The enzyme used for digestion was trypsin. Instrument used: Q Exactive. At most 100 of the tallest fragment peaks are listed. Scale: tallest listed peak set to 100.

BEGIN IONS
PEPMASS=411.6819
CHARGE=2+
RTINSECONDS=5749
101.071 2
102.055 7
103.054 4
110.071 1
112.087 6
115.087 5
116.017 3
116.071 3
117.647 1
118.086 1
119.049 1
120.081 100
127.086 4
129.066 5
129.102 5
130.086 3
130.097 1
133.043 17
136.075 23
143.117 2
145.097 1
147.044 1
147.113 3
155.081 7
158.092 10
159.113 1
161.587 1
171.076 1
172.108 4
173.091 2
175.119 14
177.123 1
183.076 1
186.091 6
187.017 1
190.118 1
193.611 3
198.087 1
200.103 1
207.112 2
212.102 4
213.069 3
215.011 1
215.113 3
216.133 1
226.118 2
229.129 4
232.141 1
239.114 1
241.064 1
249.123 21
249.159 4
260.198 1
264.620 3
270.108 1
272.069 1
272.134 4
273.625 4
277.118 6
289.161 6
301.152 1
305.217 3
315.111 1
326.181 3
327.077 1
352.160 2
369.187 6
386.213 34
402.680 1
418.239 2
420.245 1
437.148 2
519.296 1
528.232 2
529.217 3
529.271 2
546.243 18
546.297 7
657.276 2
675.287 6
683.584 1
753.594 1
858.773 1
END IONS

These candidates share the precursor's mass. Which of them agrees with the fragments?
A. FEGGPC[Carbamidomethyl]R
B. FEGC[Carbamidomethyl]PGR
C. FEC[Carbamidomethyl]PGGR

Answer: C
Matched b and y ion counts: 5 for A, 6 for B and 10 for C.

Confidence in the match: confident, 99%
Fragment assignments:
| m/z | ion |
|---|---|
| 102.055 | immonium E |
| 112.087 | immonium R-NH3 |
| 120.081 | immonium F |
| 127.086 | internal PG-CO |
| 133.043 | immonium C(cam) |
| 155.081 | internal PG |
| 158.092 | y1-NH3 |
| 175.119 | y1 |
| 193.611 | y4++ |
| 212.102 | internal PGG |
| 215.113 | y2-NH3 |
| 232.141 | y2 |
| 249.123 | a2 |
| 272.134 | y3-NH3 |
| 273.625 | y5++ |
| 277.118 | b2 |
| 289.161 | y3 |
| 315.111 | internal C[Carbamidomethyl]PG |
| 369.187 | y4-NH3 |
| 386.213 | y4 |
| 402.680 | prec-H2O++ |
| 437.148 | b3 |
| 529.217 | y5-NH3 |
| 546.243 | y5 |
| 657.276 | y6-H2O |
| 675.287 | y6 |